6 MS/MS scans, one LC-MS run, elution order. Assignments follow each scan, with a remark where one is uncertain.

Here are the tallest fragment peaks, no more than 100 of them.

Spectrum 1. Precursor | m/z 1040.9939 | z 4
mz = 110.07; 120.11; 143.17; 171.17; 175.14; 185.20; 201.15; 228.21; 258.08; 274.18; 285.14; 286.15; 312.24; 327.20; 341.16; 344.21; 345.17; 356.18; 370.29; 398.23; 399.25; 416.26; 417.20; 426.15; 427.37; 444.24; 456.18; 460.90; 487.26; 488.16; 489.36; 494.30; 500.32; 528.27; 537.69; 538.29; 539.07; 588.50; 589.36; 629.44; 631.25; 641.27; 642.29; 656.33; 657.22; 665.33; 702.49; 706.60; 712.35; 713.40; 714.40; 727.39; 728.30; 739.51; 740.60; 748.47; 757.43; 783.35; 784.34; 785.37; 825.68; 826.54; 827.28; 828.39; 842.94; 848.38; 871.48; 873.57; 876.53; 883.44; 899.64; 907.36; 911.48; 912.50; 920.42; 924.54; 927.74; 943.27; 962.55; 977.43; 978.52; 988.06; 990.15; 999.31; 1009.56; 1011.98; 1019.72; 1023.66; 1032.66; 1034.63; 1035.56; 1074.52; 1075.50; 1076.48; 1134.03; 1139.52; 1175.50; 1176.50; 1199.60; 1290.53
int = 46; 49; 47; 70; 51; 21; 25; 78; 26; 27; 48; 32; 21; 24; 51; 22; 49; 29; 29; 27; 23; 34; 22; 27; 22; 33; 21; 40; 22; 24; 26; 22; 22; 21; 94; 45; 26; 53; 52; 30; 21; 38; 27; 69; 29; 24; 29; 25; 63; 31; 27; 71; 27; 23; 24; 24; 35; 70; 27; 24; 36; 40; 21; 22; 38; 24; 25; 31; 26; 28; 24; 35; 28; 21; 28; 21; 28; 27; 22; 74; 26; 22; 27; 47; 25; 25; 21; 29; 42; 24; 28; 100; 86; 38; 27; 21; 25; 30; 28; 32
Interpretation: VASGEAGGITQHIGAYHVETDN[+0.9840]GMITFLDTPGHAAFTSMR
Assignment confidence: very low, 35%
Runners-up: something else - moderate, 65%
Ion assignments: 175.14 y(1) +R; 494.30 y(4) +TSM; 641.27 y(5) +F; 712.35 y(6) +A; 783.35 y(7) +A; 920.42 y(8) +H; 460.90 y(8) 2+; 977.43 y(9) +G; 489.36 y(9) 2+; 1074.52 y(10) +P; 1175.50 y(11) +T; 588.50 y(11) 2+; 1290.53 y(12) +D; 702.49 y(13) 2+ +L; 826.54 y(15) 2+ +TF; 1034.63 y(19) 2+; 171.17 b(2) +VA; 258.08 b(3) +S; 444.24 b(5) +GE; 629.44 b(8) +AGG; 825.68 b(17) 2+; 990.15 b(20) 2+ +VET; 426.15 b(5)-H2O; 143.17 a(2); 487.26 a(6); 110.07 imm H; 120.11 imm F; 713.40 y(6) M+1; 784.34 y(7) M+1; 978.52 y(9) M+1; 1075.50 y(10) M+1

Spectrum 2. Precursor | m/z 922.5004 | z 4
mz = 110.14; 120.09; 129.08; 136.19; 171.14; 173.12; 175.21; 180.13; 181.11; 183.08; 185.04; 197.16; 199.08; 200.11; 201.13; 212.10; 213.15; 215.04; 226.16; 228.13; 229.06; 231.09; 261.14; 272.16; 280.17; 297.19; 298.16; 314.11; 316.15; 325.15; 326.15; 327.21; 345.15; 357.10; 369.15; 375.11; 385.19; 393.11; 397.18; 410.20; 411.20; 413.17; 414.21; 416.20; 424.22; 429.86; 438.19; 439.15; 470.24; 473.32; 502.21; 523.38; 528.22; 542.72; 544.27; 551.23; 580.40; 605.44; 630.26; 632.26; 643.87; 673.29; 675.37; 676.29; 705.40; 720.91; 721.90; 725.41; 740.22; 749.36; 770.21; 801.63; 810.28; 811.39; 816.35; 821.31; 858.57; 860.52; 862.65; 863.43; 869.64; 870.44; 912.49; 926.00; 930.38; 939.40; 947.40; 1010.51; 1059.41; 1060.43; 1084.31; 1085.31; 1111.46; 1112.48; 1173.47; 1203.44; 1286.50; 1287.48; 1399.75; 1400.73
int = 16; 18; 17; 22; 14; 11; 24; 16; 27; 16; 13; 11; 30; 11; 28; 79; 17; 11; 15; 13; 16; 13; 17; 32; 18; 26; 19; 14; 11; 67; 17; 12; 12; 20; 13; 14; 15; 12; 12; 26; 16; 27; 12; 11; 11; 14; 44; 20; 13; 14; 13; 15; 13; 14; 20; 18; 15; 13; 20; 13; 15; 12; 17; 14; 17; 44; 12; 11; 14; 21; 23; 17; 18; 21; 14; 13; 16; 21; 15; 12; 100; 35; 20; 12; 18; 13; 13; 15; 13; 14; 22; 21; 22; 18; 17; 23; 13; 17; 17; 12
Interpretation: DISPQAPTHILIIPNILIPTVN[+0.9840]DVTAEHEQALGR
Assignment confidence: high, 90%
Runners-up: none found
Mods: deamidation on N22
Elemental formula: C164H268N44O52
Explained intensity: 28%
Ion assignments: 175.21 y(1) +R; 345.15 y(3) +LG; 416.20 y(4) +A; 544.27 y(5) +Q; 673.29 y(6) +E; 939.40 y(8) +EH; 1010.51 y(9) +A; 1111.46 y(10) +T; 720.91 y(13) 2+ +N[+0.9840]DV; 869.64 y(16) 2+ +PTV; 926.00 y(17) 2+ +I; 229.06 b(2) +DI; 316.15 b(3) +S; 413.17 b(4) +P; 947.40 b(9); 1060.43 b(10) +I; 1173.47 b(11) +L; 643.87 b(12) 2+ +I; 1399.75 b(13) +I; 862.65 b(16) 2+ +PNI; 930.38 b(9)-NH3; 201.13 a(2); 810.28 b(8) or y(7); 110.14 imm H; 1112.48 y(10) M+1; 1400.73 b(13) M+1

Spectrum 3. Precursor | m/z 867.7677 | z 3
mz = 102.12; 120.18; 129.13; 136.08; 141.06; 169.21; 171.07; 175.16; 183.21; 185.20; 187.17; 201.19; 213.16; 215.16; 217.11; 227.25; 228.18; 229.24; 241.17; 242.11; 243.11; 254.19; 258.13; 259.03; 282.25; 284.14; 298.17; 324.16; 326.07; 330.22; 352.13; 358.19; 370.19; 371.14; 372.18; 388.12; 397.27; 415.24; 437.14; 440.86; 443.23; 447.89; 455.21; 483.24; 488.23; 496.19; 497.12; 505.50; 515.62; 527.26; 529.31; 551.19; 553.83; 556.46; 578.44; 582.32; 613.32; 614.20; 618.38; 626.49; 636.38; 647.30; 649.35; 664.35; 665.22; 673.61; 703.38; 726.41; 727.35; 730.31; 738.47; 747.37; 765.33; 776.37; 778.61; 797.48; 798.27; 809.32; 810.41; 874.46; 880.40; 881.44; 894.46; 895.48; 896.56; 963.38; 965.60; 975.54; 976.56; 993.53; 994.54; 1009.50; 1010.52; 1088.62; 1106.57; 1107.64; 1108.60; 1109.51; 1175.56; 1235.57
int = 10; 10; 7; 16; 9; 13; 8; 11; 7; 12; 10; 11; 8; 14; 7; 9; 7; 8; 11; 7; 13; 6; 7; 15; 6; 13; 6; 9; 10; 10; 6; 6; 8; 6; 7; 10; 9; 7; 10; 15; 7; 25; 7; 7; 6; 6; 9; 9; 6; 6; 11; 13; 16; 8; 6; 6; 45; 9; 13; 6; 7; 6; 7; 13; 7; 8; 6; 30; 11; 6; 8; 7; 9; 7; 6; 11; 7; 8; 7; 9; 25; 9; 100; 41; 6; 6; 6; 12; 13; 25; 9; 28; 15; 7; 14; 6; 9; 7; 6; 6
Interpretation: AHDINLTDLLEEEVDPALGN[-17.0265]GGLGR
Assignment confidence: moderate, 65%
Runners-up: something else - very low, 35%
Ion assignments: 175.16 y(1) +R; 613.32 y(7); 726.41 y(8) +L; 797.48 y(9) +A; 894.46 y(10) +P; 447.89 y(10) 2+; 1009.50 y(11) +D; 505.50 y(11) 2+; 1108.60 y(12) +V; 324.16 b(3) +AHD; 437.14 b(4) +I; 551.19 b(5) +N; 664.35 b(6) +L; 765.33 b(7) +T; 880.40 b(8) +D; 440.86 b(8) 2+; 993.53 b(9) +L; 1106.57 b(10) +L; 553.83 b(10) 2+; 1235.57 b(11) +E; 618.38 b(11) 2+; 647.30 b(6)-NH3; 975.54 b(9)-H2O; 1088.62 b(10)-H2O; 738.47 b(13)-H2O 2+; 636.38 a(6); 614.20 y(7) M+1; 665.22 b(6) M+1; 727.35 y(8) M+1; 881.44 b(8) M+1; 895.48 y(10) M+1; 994.54 b(9) M+1; 1010.52 y(11) M+1; 1107.64 b(10) M+1; 1109.51 y(12) M+1

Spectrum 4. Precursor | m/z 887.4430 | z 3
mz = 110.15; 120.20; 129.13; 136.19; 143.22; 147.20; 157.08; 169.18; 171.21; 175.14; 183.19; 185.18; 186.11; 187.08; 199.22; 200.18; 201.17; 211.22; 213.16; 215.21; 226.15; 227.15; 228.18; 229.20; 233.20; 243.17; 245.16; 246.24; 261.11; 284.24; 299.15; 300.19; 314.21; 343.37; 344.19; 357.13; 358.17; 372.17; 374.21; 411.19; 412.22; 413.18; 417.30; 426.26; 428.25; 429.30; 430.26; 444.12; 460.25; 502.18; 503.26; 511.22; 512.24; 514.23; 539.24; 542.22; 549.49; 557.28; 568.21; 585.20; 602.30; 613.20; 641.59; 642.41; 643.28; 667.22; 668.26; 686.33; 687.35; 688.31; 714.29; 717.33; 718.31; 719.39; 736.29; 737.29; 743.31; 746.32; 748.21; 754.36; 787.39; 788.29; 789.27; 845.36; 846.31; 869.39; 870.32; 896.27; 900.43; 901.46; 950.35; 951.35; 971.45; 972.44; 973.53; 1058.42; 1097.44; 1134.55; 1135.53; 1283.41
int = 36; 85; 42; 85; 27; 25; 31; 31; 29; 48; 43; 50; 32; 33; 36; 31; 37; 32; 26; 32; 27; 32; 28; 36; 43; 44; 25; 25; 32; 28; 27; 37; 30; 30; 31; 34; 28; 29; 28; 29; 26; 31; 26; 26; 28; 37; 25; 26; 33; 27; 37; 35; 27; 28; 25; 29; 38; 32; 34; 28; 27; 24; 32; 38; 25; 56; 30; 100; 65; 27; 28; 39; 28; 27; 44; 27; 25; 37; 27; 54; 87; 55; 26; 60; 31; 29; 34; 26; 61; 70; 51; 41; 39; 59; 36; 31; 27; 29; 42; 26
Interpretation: IADELEAQMESILSANVQDVEQAR as its M+1 isotope
Assignment confidence: high, 90%
Runners-up: none found
Mods: none
Elemental formula: C110H183N31O43S
Explained intensity: 19%
Ion assignments: 175.14 y(1) +R; 246.24 y(2) +A; 374.21 y(3) +Q; 503.26 y(4) +E; 602.30 y(5) +V; 717.33 y(6) +D; 845.36 y(7) +Q; 1058.42 y(9) +NV; 185.18 b(2) +IA; 300.19 b(3) +D; 429.30 b(4) +E; 542.22 b(5) +L; 870.32 b(8) +EAQ; 972.44 b(18) 2+; 585.20 y(5)-NH3; 411.19 b(4)-H2O; 1134.55 b(21)-H2O 2+; 157.08 a(2) or y(1)-H2O; 846.31 y(7) M+1

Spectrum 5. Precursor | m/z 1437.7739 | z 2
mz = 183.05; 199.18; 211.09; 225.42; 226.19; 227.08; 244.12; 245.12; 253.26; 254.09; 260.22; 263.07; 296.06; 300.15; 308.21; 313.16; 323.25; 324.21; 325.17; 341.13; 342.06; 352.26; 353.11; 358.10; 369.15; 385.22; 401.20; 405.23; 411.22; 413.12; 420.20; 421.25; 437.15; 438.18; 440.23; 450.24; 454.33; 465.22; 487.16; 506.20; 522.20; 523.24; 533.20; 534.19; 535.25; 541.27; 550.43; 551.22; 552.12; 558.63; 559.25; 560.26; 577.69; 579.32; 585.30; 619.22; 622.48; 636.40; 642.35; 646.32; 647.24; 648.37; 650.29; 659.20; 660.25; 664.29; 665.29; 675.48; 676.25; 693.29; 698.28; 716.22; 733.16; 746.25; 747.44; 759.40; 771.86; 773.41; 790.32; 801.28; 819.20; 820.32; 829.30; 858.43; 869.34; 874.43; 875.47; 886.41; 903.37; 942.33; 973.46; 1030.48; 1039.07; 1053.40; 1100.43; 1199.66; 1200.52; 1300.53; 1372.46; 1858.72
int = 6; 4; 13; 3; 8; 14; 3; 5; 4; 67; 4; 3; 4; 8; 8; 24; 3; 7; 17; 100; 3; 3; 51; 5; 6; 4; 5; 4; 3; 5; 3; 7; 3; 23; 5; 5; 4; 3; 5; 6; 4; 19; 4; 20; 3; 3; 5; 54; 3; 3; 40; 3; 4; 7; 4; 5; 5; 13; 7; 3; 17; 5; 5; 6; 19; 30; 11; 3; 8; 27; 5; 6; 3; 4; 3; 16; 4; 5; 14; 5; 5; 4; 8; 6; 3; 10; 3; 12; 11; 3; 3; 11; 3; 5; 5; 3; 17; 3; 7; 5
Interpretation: [+26.0157]-LNVPENPIIPFIEGDGIGVDVTPAMLK
Assignment confidence: high, 90%
Runners-up: none found
Mods: an acetaldehyde adduct on the N-terminus
Explained intensity: 42%
Ion assignments: 260.22 y(2) +LK; 559.25 y(5) +PAM; 660.25 y(6) +T; 759.40 y(7) +V; 874.43 y(8) +D; 973.46 y(9) +V; 1030.48 y(10) +G; 1200.52 y(12) +GI; 254.09 b(2) +[+26.0157]-LN; 353.11 b(3) +V; 450.24 b(4) +P; 579.32 b(5) +E; 693.29 b(6) +N; 790.32 b(7) +P; 903.37 b(8) +I; 541.27 y(5)-H2O; 642.35 y(6)-H2O; 676.25 b(6)-NH3; 773.41 b(7)-NH3; 886.41 b(8)-NH3; 226.19 a(2); 325.17 a(3); 551.22 a(5); 560.26 y(5) M+1

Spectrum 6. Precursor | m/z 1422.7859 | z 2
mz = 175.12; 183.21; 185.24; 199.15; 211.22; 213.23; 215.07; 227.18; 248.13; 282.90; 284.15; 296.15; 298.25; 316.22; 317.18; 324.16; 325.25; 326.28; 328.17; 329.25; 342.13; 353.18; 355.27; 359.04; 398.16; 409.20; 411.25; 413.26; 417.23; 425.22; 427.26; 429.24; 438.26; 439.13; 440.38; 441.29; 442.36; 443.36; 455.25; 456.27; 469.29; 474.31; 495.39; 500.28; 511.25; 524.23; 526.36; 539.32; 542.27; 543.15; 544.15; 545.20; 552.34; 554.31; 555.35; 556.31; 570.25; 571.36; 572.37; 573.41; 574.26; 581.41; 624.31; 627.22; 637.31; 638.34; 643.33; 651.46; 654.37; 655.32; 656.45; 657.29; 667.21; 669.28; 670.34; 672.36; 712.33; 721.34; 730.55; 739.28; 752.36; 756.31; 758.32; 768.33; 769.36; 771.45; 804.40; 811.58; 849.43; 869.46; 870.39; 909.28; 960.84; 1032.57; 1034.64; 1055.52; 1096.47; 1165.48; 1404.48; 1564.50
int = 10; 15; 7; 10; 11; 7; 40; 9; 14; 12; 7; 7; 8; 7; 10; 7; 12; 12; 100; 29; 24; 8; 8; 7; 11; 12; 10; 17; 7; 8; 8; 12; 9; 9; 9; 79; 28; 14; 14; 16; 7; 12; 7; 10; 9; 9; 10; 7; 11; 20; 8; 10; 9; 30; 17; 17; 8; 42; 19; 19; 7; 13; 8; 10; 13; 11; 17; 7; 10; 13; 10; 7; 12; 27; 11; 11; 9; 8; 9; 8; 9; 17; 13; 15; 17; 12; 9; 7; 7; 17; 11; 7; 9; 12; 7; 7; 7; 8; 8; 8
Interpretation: DVLLLDVTPLSLGIETMGGVM[+15.9949]TPLITK as its M+2 isotope
Assignment confidence: moderate, 75%
Runners-up: DVLLLDVTPLSLGIETM[+15.9949]GGVMTPLITK as its M+2 isotope - very low, 15%
Too few site-determining ions to place the modification firmly.
Ion assignments (first sequence): 248.13 y(2) +TK; 474.31 y(4) +LI; 571.36 y(5) +P; 672.36 y(6) +T; 1032.57 y(10); 215.07 b(2) +DV; 328.17 b(3) +L; 441.29 b(4) +L; 554.31 b(5) +L; 669.28 b(6) +D; 768.33 b(7) +V; 869.46 b(8) +T; 456.27 y(4)-H2O; 654.37 y(6)-H2O; 651.46 b(6)-H2O; 413.26 a(4); 526.36 a(5); 442.36 b(4) M+1; 572.37 y(5) M+1; 670.34 b(6) M+1; 870.39 b(8) M+1

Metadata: Organism of origin: Salmonella phage SPN3US. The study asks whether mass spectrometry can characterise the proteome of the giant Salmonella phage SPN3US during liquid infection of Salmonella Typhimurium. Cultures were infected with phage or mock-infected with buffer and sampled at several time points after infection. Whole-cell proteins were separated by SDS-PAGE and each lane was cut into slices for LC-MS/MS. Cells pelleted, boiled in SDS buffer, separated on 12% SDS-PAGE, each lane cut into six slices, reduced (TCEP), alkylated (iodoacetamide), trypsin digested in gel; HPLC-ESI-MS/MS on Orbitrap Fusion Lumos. Conditions of this sample: material: cells; medium: M9CA medium with glucose. Cleaved with trypsin. Run on Orbitrap Fusion Lumos. The fragment scans are low resolution (about ±0.5 m/z).